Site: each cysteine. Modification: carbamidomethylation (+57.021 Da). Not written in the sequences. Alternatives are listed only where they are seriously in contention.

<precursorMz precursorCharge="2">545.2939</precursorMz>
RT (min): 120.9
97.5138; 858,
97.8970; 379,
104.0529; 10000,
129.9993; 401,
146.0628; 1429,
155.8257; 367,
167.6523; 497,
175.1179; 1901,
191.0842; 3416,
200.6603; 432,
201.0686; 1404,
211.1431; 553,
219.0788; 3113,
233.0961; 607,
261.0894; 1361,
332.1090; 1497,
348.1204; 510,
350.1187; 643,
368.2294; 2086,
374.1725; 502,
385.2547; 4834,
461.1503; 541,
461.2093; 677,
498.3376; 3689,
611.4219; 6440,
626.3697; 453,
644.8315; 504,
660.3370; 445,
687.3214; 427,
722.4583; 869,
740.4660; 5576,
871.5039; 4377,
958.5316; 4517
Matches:
#1 MSMELLPLR 99%
Modifications: none
Theoretical neutral mass: 1088.5722 Da
Precursor mass error: +0.9 ppm
Bonds covered: 7 of 8
Residues the ladder does not order: P7-L8
Ions assigned:
97.5138; 858 "none",
97.8970; 379 "none",
104.0529; 10000 "Imm-M",
129.9993; 401 "none",
146.0628; 1429 "none",
155.8257; 367 "none",
167.6523; 497 "none",
175.1179; 1901 "y1",
191.0842; 3416 "a2",
200.6603; 432 "none",
201.0686; 1404 "b2-H2O",
211.1431; 553 "int. LP",
219.0788; 3113 "b2",
233.0961; 607 "int. ME-CO",
261.0894; 1361 "int. ME",
332.1090; 1497 "b3-H2O",
348.1204; 510 "int. SME",
350.1187; 643 "b3",
368.2294; 2086 "y3-NH3",
374.1725; 502 "int. MEL",
385.2547; 4834 "y3",
461.1503; 541 "b4-H2O",
461.2093; 677 "none",
498.3376; 3689 "y4",
611.4219; 6440 "y5",
626.3697; 453 "none",
644.8315; 504 "none",
660.3370; 445 "none",
687.3214; 427 "b6-H2O",
722.4583; 869 "y6-H2O",
740.4660; 5576 "y6",
871.5039; 4377 "y7",
958.5316; 4517 "y8"

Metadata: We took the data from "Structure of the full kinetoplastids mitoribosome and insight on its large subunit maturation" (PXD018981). The study's record names Leishmania tarentolae and Trypanosoma cruzi cruzi. Digestion enzyme: trypsin. Mass spectrometer used: Q Exactive.